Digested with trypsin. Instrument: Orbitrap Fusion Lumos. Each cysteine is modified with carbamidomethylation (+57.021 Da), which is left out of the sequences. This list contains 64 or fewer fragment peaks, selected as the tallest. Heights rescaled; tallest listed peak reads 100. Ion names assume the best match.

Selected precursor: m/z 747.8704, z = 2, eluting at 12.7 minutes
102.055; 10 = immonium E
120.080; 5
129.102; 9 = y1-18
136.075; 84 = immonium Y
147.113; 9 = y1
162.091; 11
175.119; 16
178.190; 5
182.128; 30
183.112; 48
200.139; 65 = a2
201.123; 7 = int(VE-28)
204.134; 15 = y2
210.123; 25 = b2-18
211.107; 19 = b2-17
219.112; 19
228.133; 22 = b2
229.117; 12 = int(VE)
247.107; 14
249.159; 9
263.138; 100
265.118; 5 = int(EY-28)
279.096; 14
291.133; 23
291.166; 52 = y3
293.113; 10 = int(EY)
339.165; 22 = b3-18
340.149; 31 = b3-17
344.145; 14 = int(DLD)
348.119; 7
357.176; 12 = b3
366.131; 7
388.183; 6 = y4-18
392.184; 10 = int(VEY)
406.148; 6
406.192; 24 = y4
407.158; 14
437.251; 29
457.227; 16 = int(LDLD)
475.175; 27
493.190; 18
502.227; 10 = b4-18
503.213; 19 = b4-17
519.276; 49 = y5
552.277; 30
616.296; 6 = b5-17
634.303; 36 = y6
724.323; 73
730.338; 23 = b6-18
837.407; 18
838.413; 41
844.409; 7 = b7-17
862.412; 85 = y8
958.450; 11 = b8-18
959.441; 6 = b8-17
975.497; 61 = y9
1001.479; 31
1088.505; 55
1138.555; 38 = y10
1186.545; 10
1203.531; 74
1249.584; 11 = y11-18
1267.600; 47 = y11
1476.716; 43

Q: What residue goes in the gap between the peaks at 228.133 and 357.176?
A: The spacing comes out at 129.043. That corresponds to glutamate (E), residue mass 129.043.

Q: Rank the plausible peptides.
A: QVEYLDLDLDSGK - 99%